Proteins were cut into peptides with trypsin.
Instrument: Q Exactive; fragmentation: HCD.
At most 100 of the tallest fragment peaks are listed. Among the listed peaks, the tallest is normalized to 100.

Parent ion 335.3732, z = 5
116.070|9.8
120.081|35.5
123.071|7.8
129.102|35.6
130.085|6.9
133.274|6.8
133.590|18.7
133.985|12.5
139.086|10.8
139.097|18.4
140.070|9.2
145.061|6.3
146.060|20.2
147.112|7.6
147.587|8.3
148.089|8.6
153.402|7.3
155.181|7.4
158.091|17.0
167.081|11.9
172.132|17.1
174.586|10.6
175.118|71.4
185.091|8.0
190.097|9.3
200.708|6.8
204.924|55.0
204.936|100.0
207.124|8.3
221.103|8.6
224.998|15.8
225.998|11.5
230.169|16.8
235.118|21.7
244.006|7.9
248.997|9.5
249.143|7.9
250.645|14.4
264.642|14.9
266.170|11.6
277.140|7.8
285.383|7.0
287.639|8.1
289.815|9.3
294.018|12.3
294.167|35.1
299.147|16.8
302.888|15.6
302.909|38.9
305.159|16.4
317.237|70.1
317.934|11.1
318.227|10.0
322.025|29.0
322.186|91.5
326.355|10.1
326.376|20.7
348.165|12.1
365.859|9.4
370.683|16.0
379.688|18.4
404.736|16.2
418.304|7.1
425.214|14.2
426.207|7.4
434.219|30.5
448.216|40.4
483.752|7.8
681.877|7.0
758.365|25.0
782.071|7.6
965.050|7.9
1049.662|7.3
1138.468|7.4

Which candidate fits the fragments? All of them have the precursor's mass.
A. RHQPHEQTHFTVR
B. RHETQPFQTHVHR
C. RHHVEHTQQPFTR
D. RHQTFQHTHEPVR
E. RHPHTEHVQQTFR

It is E, RHPHTEHVQQTFR. Count of matched b and y ions: 3 for A, 3 for B, 3 for C, 4 for D and 9 for E.

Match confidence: 99%
Fragment assignments: 120.081: immonium F; 147.587: b2++; 158.091: y1-NH3+; 175.118: y1+; 264.642: b4++; 266.170: a2+; 277.140: b2-NH3+; 294.167: b2+; 299.147: b7+++; 305.159: y2-NH3+; 322.186: y2+; 370.683: b6-H2O++; 379.688: b6++; 448.216: b7++; 758.365: b6+